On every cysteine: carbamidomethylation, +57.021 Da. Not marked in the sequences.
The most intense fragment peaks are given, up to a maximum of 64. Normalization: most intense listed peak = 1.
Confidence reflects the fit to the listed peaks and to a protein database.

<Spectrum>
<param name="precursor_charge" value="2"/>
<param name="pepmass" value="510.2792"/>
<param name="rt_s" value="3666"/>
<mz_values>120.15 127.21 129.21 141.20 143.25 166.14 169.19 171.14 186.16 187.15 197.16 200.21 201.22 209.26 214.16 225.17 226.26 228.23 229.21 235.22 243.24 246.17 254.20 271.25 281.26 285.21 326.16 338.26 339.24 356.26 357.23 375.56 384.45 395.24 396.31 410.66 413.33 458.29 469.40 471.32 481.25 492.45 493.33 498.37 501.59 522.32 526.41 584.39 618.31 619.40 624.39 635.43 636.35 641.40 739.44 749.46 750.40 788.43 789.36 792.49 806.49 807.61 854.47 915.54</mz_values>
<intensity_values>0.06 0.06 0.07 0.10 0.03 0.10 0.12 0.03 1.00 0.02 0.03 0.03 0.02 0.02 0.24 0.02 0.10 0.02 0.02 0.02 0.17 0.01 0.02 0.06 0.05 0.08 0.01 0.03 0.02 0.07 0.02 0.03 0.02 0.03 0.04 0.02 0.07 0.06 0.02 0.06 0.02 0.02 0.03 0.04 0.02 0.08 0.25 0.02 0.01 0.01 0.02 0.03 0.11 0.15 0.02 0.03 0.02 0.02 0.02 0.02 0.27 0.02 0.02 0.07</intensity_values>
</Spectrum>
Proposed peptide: NVGINKLDF (prob. 99%)
PTMs: none
Matched intensity: 56%
Bond coverage: 6 of 8
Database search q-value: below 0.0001
From protein: Uncharacterized protein (SPN3US_0182, G5DES5)
Location: 128-136
Observed mass: 1018.544 Da
Residues the ladder does not order: N1-V2, K6-L7
Ions assigned: a2+ = 186.16, y7+ = 806.49, b2+ = 214.16, a3+ = 243.24, y5+ = 636.35, y1+ = 166.14, y4+ = 522.32, a4+ = 356.26, b3+ = 271.25, imm F = 120.15, y2+ = 281.26, b5+ = 498.37, b2-NH3+ = 197.16, y6+ = 749.46, y7-H2O+ = 788.43, b8+ = 854.47, b5-NH3+ = 481.25, y7+ 13C = 807.61, b3-NH3+ = 254.20

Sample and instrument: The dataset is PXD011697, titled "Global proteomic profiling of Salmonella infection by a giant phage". Source organism: Salmonella phage SPN3US. Conditions of this sample: material: cells; medium: M9CA medium with glucose. Proteins were digested with trypsin. Acquired on Orbitrap Fusion Lumos. Low-resolution MS/MS; allow 0.5 m/z on fragment masses.